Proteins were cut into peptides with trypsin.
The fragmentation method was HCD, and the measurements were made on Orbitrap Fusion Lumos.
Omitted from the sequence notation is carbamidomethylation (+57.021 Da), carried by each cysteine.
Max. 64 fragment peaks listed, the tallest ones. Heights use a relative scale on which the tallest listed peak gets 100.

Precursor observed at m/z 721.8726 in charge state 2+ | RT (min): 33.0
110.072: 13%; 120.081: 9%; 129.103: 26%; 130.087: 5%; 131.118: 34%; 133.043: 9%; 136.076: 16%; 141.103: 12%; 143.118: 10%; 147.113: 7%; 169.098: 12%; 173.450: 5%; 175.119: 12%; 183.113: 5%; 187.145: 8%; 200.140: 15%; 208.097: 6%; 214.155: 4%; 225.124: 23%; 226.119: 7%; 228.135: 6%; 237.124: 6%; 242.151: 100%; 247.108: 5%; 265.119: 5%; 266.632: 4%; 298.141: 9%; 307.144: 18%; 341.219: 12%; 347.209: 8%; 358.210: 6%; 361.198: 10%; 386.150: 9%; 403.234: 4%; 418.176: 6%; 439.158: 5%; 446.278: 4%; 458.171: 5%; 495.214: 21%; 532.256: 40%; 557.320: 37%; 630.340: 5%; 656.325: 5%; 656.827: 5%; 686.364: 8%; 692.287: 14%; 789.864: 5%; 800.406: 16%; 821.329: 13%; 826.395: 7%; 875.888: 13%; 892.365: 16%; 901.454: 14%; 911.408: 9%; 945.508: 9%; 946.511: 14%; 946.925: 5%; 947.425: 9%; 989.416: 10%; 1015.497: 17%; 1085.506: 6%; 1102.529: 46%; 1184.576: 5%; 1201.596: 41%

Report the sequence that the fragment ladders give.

Given a precursor m/z of 721.8726 and a charge of 2+, the neutral mass equals 1441.731 Da.

The y-ion series, read from the C-terminus, with a start of 19.018 (water plus a proton):
y1 175.119: +156.101 = R
y2 361.198: +186.079 = W
y4 557.320: +196.122 = possibly P + V
y5 686.364: +129.044 = E
y6 800.406: +114.042 = N
y7 901.454: +101.048 = T
y8 1015.497: +114.043 = N
y9 1102.529: +87.032 = S
y10 1201.596: +99.067 = V
Remainder from the last y ion to MH+: 241.14 = possibly L/I + Q

b ladder, read from the N-terminal end, beginning with a proton (1.007):
b2 242.151: +241.144 = possibly L/I + Q
b3 341.219: +99.068 = V

From these steps alone: [gap 241.144]VSNTNE[gap 196.122]WR.

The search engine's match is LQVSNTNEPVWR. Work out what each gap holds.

The gap of 241.144 is LQ, calculated 241.143.
The gap of 196.122 is PV, calculated 196.121.
The whole peptide comes to 1441.731 Da, against 1441.731 measured.

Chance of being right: 99%
Peak assignments: 175.119 [y1]; 361.198 [y2]; 557.320 [y4]; 686.364 [y5]; 800.406 [y6]; 901.454 [y7]; 1015.497 [y8]; 1102.529 [y9]; 1201.596 [y10]; 242.151 [b2]; 341.219 [b3]; 1085.506 [y9-NH3]; 1184.576 [y10-NH3]; 656.325 [y11-H2O++]; 225.124 [b2-NH3]; 214.155 [a2]; 200.140 [int(QV-CO)]; 228.135 [int(QV)]; 656.827 [y11-H2O++ iso1]